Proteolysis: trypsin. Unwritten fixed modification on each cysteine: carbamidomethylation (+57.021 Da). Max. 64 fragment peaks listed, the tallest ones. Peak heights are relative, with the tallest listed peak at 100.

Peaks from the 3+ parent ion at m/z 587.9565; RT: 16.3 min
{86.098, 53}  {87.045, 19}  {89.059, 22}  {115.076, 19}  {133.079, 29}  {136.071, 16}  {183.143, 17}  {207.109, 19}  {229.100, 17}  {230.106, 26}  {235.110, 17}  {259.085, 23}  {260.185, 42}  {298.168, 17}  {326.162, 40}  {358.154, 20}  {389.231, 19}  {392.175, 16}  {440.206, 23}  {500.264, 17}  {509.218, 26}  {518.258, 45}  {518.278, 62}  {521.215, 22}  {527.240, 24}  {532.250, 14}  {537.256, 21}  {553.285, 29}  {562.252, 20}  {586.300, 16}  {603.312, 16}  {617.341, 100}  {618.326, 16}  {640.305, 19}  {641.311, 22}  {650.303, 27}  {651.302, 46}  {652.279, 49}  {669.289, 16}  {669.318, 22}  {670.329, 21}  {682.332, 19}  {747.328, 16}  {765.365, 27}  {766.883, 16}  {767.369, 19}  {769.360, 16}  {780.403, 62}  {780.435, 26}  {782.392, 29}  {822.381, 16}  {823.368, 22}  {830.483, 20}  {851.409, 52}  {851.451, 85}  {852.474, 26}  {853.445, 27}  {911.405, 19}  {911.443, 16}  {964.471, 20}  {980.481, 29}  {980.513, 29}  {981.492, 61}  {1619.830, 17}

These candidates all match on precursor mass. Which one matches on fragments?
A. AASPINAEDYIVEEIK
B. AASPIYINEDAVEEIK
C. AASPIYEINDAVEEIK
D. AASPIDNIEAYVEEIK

D: AASPIDNIEAYVEEIK. How many b and y ions match? 4 for A, 5 for B, 5 for C and 10 for D.

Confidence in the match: high
Assigned peaks: 389.231 -> y3 | 518.278 -> y4 | 617.341 -> y5 | 780.403 -> y6 | 851.451 -> y7 | 980.481 -> y8 | 766.883 -> y13 2+ | 1619.830 -> y14 | 669.318 -> b7 | 782.392 -> b8 | 911.443 -> b9 | 500.264 -> y4-H2O | 537.256 -> b6-H2O | 651.302 -> b7-H2O | 652.279 -> b7-NH3 | 765.365 -> b8-NH3 | 964.471 -> b10-H2O | 392.175 -> internal-YVE | 521.215 -> internal-YVEE | 682.332 -> internal-PIDNIE | 86.098 -> imm L/I